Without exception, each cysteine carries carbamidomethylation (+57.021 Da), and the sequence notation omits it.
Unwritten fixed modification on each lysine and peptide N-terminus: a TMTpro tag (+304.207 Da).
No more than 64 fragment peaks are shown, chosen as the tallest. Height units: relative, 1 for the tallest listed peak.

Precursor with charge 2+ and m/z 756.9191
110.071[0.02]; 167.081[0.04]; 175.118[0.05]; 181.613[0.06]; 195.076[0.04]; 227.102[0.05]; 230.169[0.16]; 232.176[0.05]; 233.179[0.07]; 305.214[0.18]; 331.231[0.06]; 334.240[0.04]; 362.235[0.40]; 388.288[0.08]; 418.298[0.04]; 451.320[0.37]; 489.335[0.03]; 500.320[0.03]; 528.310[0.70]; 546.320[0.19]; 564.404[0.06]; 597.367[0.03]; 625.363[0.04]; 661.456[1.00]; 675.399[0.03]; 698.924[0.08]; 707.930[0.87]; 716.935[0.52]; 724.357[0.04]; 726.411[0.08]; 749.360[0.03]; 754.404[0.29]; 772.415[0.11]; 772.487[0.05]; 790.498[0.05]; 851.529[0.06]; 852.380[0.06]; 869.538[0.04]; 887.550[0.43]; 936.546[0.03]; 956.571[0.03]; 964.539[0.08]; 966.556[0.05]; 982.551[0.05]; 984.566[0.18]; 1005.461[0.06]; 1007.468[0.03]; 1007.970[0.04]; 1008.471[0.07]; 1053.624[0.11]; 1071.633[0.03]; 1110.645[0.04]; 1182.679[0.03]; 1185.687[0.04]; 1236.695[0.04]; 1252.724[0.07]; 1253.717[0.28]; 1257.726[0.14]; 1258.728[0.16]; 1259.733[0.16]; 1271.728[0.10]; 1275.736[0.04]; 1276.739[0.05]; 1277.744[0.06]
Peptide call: GPS[Phospho]PEPLK
Posterior probability: 99%
PTMs: phosphorylation on S3 | Formula: C53[13C]14H112N11[15N]4O21P | Theoretical neutral mass: 1511.8246 Da | Precursor error: -0.6 ppm | Backbone bonds with an ion: 6 of 7 | Observed mass: 1511.824 Da | Order taken from the database: P2-S3
Annotation: 227.102 PE internal, 305.214 intact tag, 334.240 a1, 362.235 b1, 451.320 y1, 528.310 b3-H3PO4, 564.404 y2, 625.363 b4-H3PO4, 661.456 y3, 707.930 p-H3PO4++, 754.404 b5-H3PO4, 772.487 y4-H2O, 790.498 y4, 852.380 b5, 869.538 y5-H2O, 887.550 y5, 956.571 y6-H3PO4, 964.539 b7-H3PO4, 1053.624 y7-H3PO4

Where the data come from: Derived from Homo sapiens. Recorded for this sample: strain: RPE1; material: cells; tmt mix: wild type and Cdh1 mutant, barasertib and untreated. Protein digestion was performed with trypsin. The instrument in this experiment was Orbitrap Eclipse; ions were fragmented by HCD.